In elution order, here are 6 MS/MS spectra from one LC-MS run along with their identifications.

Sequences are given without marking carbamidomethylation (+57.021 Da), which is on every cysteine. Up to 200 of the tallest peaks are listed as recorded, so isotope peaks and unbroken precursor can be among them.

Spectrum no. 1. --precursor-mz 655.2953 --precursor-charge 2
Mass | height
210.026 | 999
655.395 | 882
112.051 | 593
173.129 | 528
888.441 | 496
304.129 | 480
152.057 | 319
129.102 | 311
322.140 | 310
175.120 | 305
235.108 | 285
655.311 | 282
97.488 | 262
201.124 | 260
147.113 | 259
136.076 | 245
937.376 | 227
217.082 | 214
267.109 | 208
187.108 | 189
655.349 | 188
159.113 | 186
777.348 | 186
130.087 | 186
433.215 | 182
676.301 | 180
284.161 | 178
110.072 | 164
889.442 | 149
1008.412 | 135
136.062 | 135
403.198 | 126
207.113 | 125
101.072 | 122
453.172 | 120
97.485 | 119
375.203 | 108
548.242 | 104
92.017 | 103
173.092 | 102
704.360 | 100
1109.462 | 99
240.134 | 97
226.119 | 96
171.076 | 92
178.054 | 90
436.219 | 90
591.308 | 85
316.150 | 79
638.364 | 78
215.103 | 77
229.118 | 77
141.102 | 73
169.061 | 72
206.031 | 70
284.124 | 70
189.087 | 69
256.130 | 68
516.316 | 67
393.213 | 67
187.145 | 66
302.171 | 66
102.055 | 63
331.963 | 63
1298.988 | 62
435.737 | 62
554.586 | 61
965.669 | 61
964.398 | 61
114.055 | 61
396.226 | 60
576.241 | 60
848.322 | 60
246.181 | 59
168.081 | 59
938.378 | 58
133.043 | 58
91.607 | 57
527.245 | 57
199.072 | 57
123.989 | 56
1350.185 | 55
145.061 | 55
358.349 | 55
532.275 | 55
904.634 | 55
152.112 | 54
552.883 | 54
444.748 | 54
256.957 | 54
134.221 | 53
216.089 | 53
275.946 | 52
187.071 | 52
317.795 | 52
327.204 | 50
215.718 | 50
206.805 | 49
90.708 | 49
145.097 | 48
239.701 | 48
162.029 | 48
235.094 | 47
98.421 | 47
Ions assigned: 175.120 -> y1 +R; 433.215 -> y4 +SNG; 548.242 -> y5 +D; 676.301 -> y6 +Q; 777.348 -> y7 +T; 937.376 -> y8 +C; 1008.412 -> y9 +A; 1109.462 -> y10 +T; 201.124 -> b2 +SL; 302.171 -> b3 +T; 964.398 -> b9; 284.161 -> b3-H2O; 173.129 -> a2; 101.072 -> Imm-Q; 133.043 -> Imm-C(cam); 938.378 -> y8 M+1
Best hit: SLTACTQDSNGR
Match confidence: 99%
Monoisotopic mass: 1308.5728 Da | Backbone bonds with an ion: 9 of 11

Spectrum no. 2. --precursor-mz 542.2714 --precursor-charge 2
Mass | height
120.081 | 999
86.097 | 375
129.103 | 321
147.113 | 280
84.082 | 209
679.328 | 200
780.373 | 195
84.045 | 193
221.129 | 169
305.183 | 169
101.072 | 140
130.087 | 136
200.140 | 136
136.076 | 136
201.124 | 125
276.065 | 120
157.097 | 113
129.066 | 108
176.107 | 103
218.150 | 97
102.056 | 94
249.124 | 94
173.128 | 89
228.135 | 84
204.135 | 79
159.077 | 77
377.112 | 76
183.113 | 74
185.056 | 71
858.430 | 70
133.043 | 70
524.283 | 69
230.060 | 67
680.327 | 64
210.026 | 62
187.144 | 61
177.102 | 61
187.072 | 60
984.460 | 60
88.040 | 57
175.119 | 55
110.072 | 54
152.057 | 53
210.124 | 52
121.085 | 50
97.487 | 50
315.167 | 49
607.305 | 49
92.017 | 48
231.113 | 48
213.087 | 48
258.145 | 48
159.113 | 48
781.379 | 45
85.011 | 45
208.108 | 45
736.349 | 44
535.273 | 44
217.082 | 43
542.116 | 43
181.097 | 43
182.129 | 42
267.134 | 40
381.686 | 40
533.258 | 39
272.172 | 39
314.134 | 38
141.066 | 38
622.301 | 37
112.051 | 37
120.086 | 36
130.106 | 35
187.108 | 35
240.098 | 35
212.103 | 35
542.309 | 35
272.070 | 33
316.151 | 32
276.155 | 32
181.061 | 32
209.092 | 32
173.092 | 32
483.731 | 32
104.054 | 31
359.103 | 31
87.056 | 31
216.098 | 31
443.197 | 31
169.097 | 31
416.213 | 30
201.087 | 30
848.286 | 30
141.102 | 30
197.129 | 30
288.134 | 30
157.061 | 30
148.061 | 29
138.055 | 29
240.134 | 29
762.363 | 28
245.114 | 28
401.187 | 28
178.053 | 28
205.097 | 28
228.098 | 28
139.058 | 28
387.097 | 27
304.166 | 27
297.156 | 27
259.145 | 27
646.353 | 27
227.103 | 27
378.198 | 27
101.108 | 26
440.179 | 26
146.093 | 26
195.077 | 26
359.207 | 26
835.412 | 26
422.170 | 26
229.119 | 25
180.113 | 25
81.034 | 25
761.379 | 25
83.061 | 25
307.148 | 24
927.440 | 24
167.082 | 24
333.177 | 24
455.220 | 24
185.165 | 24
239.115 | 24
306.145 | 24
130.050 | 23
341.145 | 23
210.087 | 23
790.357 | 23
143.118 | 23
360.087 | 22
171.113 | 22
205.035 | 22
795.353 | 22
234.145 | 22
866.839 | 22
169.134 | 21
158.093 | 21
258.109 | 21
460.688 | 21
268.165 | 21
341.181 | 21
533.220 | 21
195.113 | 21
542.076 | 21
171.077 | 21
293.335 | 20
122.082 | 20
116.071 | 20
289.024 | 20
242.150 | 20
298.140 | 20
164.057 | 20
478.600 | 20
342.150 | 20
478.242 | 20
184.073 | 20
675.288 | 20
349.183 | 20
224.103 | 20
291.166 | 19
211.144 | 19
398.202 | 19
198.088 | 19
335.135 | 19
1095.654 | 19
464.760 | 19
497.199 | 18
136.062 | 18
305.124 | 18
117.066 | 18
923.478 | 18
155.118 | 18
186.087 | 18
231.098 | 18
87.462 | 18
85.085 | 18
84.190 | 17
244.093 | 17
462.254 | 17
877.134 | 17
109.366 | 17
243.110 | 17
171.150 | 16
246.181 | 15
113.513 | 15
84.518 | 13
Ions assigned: 147.113 -> y1 +K; 204.135 -> y2 +G; 305.183 -> y3 +T; 535.273 -> y5 +TE; 622.301 -> y6 +S; 679.328 -> y7 +G; 780.373 -> y8 +T; 927.440 -> y9 +F; 984.460 -> y10 +G; 157.097 -> b2 +VG; 304.166 -> b3 +F; 130.087 -> y1-NH3; 187.108 -> y2-NH3; 416.213 -> y4-H2O; 762.363 -> y8-H2O; 381.686 -> y8-H2O²⁺; 455.220 -> y9-H2O²⁺; 483.731 -> y10-H2O²⁺; 129.103 -> a2; 288.134 -> int GFT-H2O; 306.145 -> int GFT; 84.045 -> Imm-E-H2O; 84.082 -> Imm-K-NH3; 101.108 -> Imm-K; 102.056 -> Imm-E; 120.081 -> Imm-F; 121.085 -> Imm-F M+1; 130.106 -> a2 M+1; 680.327 -> y7 M+1; 781.379 -> y8 M+1
Best hit: VGFTGSTETGK
Match confidence: 99%
Monoisotopic mass: 1082.5244 Da | Backbone bonds with an ion: 9 of 10

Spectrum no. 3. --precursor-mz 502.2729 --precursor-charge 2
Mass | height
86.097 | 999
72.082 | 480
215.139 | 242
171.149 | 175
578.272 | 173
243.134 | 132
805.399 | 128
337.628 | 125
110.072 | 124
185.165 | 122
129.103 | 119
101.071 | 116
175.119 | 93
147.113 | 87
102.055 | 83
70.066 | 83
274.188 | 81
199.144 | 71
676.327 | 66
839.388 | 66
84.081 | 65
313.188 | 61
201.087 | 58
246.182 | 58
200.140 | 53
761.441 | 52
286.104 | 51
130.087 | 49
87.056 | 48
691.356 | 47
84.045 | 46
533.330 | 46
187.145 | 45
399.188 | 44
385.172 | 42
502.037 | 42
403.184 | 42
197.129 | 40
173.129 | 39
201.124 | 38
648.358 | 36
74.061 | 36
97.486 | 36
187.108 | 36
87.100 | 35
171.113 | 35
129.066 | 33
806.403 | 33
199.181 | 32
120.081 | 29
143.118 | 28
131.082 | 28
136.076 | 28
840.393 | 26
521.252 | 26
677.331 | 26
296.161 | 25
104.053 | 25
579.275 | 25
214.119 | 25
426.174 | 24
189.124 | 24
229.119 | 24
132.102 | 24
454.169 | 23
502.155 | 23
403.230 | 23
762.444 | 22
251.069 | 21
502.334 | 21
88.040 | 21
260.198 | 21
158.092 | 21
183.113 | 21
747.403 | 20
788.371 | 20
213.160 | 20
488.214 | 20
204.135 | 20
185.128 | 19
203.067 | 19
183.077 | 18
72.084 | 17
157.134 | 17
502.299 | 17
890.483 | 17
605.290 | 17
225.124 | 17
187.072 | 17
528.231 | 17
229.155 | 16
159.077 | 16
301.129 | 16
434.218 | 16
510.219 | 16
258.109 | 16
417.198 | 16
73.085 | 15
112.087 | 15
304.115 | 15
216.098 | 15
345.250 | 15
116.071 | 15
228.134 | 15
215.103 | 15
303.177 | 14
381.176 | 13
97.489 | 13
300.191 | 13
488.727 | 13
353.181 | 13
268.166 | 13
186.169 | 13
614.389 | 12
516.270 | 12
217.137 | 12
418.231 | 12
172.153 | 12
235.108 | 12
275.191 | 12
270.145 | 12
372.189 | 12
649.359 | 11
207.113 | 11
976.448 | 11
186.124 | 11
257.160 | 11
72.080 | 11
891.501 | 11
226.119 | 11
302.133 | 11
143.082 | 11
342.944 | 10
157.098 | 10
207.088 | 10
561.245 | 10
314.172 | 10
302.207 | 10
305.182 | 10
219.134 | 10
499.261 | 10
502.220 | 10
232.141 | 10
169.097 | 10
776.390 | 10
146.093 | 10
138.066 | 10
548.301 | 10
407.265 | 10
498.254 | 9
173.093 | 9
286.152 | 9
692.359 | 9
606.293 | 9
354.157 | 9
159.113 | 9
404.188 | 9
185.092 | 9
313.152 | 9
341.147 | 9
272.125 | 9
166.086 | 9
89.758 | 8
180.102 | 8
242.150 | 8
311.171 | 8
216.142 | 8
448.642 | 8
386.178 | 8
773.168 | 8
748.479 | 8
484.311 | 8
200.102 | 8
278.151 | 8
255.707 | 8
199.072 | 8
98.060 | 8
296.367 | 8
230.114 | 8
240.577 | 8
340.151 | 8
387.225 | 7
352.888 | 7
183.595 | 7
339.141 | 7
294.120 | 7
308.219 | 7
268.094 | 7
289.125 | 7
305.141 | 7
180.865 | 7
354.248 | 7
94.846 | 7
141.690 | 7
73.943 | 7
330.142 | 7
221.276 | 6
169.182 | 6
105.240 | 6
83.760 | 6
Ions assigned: 175.119 -> y1 +R; 232.141 -> y2 +G; 303.177 -> y3 +A; 434.218 -> y4 +M; 521.252 -> y5 +S; 691.356 -> y7 +VA; 805.399 -> y8 +N; 199.144 -> b2 +VV; 313.188 -> b3 +N; 158.092 -> y1-NH3; 286.152 -> y3-NH3; 788.371 -> y8-NH3; 296.161 -> b3-NH3; 171.149 -> a2; 372.189 -> int NVAS; 72.082 -> Imm-V; 87.056 -> Imm-N; 104.053 -> Imm-M; 112.087 -> Imm-R-NH3; 73.085 -> Imm-V M+1; 172.153 -> a2 M+1; 692.359 -> y7 M+1; 806.403 -> y8 M+1
Best hit: VVNVASMAGR
Match confidence: 99%
Monoisotopic mass: 1002.5280 Da | Backbone bonds with an ion: 7 of 9

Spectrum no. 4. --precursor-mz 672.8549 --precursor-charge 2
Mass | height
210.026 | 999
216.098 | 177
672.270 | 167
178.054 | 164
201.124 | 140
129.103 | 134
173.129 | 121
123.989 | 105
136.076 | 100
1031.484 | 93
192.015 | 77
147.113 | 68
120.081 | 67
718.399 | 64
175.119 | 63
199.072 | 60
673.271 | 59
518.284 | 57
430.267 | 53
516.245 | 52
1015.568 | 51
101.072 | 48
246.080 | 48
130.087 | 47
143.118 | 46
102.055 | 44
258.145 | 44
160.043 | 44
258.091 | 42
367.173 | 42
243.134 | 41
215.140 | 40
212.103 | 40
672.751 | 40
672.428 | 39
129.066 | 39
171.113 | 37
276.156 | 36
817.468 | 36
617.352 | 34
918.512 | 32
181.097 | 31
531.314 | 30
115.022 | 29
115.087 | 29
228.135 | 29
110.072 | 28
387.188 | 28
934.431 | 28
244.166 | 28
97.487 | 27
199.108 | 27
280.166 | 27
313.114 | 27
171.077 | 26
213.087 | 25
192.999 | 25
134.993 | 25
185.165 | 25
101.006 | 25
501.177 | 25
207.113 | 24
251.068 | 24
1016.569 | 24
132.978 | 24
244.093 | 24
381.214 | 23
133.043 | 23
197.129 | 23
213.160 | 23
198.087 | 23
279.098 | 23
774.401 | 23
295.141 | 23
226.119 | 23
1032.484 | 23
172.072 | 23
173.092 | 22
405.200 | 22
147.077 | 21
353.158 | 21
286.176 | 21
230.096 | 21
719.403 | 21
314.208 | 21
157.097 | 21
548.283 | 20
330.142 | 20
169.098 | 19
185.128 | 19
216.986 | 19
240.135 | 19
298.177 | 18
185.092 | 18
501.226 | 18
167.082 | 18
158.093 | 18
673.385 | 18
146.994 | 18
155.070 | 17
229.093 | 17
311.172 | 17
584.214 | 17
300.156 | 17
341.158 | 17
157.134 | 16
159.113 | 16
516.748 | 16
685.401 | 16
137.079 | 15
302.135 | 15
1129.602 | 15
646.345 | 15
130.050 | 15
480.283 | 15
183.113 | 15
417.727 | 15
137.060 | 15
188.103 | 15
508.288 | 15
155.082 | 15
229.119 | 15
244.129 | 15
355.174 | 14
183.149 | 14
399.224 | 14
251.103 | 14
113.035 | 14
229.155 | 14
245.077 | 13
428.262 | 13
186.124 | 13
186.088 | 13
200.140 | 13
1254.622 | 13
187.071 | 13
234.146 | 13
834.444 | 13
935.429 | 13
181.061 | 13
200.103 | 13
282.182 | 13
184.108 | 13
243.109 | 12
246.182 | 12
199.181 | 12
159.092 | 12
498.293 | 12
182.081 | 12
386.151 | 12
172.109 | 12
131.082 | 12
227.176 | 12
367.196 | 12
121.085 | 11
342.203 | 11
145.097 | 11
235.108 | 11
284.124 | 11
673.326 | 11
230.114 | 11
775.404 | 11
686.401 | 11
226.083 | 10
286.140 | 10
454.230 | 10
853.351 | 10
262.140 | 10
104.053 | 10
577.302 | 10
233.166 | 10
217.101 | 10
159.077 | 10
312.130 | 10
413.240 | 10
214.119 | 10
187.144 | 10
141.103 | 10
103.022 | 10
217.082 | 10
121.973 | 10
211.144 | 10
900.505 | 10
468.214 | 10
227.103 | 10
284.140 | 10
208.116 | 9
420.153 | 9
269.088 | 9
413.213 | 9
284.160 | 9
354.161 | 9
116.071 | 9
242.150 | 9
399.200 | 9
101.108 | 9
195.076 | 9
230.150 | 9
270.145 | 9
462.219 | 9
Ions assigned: 147.113 -> y1 +K; 276.156 -> y2 +E; 405.200 -> y3 +E; 518.284 -> y4 +L; 617.352 -> y5 +V; 718.399 -> y6 +T; 817.468 -> y7 +V; 918.512 -> y8 +T; 1015.568 -> y9 +P; 508.288 -> y9²⁺; 1129.602 -> y10 +N; 216.098 -> b2 +TN; 330.142 -> b3 +N; 129.103 -> y1-H2O; 130.087 -> y1-NH3; 258.145 -> y2-H2O; 387.188 -> y3-H2O; 900.505 -> y8-H2O; 198.087 -> b2-H2O; 199.072 -> b2-NH3; 312.130 -> b3-H2O; 313.114 -> b3-NH3; 188.103 -> a2; 101.108 -> Imm-K; 102.055 -> Imm-E; 217.101 -> b2 M+1; 719.403 -> y6 M+1; 1016.569 -> y9 M+1
Best hit: TNNPTVTVLEEK
Match confidence: 99%
Monoisotopic mass: 1343.6933 Da | Backbone bonds with an ion: 10 of 11

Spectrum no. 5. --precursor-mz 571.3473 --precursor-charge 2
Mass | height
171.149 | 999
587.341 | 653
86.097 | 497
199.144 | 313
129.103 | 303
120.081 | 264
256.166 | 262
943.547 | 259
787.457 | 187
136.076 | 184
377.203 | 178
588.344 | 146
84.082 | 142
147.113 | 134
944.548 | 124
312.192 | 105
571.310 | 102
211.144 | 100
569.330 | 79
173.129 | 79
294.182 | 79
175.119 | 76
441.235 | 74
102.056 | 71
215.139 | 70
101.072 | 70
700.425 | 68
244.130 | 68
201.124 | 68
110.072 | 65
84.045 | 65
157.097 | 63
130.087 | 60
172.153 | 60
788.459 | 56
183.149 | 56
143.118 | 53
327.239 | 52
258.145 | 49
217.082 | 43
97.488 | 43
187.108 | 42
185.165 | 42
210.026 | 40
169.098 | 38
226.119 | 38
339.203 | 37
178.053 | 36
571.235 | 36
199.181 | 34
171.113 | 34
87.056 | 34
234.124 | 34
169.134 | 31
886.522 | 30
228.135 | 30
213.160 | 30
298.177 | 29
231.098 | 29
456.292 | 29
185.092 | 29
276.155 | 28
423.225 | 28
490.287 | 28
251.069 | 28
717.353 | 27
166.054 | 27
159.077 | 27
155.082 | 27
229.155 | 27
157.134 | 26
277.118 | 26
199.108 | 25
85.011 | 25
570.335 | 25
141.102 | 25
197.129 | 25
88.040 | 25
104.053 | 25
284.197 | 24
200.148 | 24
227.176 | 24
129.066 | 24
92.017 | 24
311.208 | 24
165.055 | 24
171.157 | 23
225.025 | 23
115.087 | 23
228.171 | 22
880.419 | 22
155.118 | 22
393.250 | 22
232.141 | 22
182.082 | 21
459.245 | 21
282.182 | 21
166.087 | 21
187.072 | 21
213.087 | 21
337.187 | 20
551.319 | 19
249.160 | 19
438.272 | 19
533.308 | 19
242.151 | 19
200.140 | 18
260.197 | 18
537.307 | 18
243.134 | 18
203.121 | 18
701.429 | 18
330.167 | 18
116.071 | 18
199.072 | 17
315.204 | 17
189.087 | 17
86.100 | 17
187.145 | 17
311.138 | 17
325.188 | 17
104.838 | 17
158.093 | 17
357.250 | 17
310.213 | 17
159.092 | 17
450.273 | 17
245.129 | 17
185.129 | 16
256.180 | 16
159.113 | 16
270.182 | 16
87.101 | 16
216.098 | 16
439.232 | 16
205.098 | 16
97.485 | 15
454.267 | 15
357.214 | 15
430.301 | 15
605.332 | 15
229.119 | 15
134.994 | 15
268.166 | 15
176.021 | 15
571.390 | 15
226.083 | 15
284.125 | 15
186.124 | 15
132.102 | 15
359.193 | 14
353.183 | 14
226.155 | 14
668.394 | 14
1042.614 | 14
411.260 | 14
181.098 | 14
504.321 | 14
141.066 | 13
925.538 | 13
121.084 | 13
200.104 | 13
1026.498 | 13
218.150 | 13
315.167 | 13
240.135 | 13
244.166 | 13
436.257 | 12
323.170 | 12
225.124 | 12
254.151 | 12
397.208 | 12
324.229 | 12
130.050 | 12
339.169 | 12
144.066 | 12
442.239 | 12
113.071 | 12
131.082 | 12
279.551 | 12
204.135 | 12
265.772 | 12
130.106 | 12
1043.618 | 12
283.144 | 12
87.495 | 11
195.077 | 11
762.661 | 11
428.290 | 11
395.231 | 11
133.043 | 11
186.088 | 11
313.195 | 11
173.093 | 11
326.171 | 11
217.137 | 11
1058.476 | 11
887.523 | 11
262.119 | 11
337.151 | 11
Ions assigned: 147.113 -> y1 +K; 276.155 -> y2 +E; 377.203 -> y3 +T; 490.287 -> y4 +L; 587.341 -> y5 +P; 700.425 -> y6 +L; 787.457 -> y7 +S; 886.522 -> y8 +V; 943.547 -> y9 +G; 1042.614 -> y10 +V; 199.144 -> b2 +VV; 256.166 -> b3 +G; 129.103 -> y1-H2O; 130.087 -> y1-NH3; 258.145 -> y2-H2O; 359.193 -> y3-H2O; 569.330 -> y5-H2O; 925.538 -> y9-H2O; 171.149 -> a2; 228.171 -> a3; 157.097 -> int VG; 159.113 -> int VS-CO; 169.098 -> int VS-H2O; 173.129 -> int SL-CO; 183.149 -> int LP-CO; 187.108 -> int VS; 187.145 -> int LT-CO; 197.129 -> int LT-H2O; 201.124 -> int SL; 211.144 -> int LP; 213.087 -> int TE-H2O; 215.139 -> int LT; 226.119 -> int GVS-H2O; 231.098 -> int TE; 244.130 -> int GVS; 294.182 -> int PLT-H2O; 298.177 -> int SLP; 312.192 -> int PLT; 324.229 -> int LPL; 357.214 -> int GVSL; 411.260 -> int SLPL; 441.235 -> int PLTE; 84.045 -> Imm-E-H2O; 84.082 -> Imm-K-NH3; 86.097 -> Imm-L/I; 102.056 -> Imm-E; 87.101 -> Imm-L/I M+1; 130.106 -> y1-H2O M+1; 172.153 -> a2 M+1; 313.195 -> int PLT M+1; 442.239 -> int PLTE M+1; 570.335 -> y5-H2O M+1; 588.344 -> y5 M+1; 701.429 -> y6 M+1; 788.459 -> y7 M+1; 887.523 -> y8 M+1; 944.548 -> y9 M+1; 1043.618 -> y10 M+1
Best hit: VVGVSLPLTEK
Match confidence: 99%
Monoisotopic mass: 1140.6754 Da | Backbone bonds with an ion: 10 of 10

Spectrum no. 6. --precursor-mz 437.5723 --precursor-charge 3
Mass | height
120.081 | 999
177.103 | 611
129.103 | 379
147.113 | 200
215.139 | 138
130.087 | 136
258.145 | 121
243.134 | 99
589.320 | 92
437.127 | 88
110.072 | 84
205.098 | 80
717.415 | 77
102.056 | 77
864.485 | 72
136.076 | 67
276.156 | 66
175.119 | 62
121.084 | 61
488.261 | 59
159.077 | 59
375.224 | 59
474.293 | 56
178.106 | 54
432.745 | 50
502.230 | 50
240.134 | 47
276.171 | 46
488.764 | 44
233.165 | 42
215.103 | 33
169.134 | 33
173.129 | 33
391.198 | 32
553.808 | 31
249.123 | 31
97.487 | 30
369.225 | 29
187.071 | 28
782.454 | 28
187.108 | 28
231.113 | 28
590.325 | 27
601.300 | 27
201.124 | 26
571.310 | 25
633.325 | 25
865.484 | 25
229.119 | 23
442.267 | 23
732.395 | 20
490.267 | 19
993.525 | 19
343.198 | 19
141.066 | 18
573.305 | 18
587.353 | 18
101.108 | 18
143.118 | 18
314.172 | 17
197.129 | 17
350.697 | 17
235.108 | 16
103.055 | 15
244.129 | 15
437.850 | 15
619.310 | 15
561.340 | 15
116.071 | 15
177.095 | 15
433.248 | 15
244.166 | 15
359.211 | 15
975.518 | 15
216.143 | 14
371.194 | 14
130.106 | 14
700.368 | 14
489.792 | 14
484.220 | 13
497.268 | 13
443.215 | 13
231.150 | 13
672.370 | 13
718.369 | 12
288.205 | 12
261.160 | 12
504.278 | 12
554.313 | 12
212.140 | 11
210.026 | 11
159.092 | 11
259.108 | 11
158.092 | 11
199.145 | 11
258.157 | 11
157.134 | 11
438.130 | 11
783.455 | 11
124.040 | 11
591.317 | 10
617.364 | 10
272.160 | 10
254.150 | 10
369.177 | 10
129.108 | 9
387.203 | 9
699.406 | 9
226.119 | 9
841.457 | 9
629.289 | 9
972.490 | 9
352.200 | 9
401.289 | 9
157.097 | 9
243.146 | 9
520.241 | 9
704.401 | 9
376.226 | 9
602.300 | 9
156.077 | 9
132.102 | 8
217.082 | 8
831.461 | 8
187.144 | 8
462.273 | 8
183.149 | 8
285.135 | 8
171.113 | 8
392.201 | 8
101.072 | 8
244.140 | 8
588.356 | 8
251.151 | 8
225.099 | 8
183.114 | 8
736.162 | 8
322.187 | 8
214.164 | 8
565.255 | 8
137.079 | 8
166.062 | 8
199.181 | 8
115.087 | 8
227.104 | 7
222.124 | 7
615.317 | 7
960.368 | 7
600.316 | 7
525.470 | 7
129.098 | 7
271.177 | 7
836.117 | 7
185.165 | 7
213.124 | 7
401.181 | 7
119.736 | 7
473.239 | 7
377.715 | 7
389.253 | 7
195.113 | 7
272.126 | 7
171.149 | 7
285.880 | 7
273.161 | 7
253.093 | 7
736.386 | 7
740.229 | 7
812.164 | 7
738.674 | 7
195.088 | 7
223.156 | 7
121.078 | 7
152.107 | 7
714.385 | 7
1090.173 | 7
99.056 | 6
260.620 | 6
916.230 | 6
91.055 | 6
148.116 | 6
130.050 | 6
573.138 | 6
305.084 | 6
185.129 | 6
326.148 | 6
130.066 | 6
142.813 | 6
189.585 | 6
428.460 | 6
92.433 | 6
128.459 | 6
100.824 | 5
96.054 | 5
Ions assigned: 147.113 -> y1 +K; 276.156 -> y2 +E; 375.224 -> y3 +V; 474.293 -> y4 +V; 589.320 -> y5 +D; 717.415 -> y6 +K; 359.211 -> y6²⁺; 864.485 -> y7 +F; 432.745 -> y7²⁺; 993.525 -> y8 +E; 497.268 -> y8²⁺; 553.808 -> y9²⁺ +L; 205.098 -> b2 +GF; 129.103 -> y1-H2O; 130.087 -> y1-NH3; 258.145 -> y2-H2O; 571.310 -> y5-H2O; 699.406 -> y6-H2O; 350.697 -> y6-NH3²⁺; 975.518 -> y8-H2O; 488.261 -> y8-H2O²⁺; 177.103 -> a2; 171.149 -> int VV-CO; 187.108 -> int DV-CO; 199.145 -> int VV; 201.124 -> int VE-CO; 215.103 -> int DV; 215.139 -> int LE-CO; 229.119 -> int VE; 233.165 -> int FL-CO; 243.134 -> int LE; 244.129 -> int KD; 261.160 -> int FL; 276.171 -> int FK; 314.172 -> int DVV; 343.198 -> int KDV; 391.198 -> int FKD; 442.267 -> int KDVV; 443.215 -> int DVVE; 490.267 -> int FKDV; 520.241 -> int EFKD; 101.108 -> Imm-K; 102.056 -> Imm-E; 120.081 -> Imm-F; 121.084 -> Imm-F M+1; 148.116 -> y1 M+1; 178.106 -> a2 M+1; 216.143 -> int LE-CO M+1; 244.140 -> int LE M+1; 376.226 -> y3 M+1; 392.201 -> int FKD M+1; 433.248 -> y7²⁺ M+1; 488.764 -> y8-H2O²⁺ M+1; 554.313 -> y9²⁺ M+1; 590.325 -> y5 M+1; 865.484 -> y7 M+1
Best hit: GFLEFKDVVEK
Match confidence: 99%
Monoisotopic mass: 1309.6918 Da | Backbone bonds with an ion: 9 of 10

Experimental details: Conditions of this sample: organism: Montipora capitata; material: coral tissue and skeletal matrix. The proteins were cleaved with trypsin. The instrument in this experiment was Q Exactive; ions were fragmented by HCD.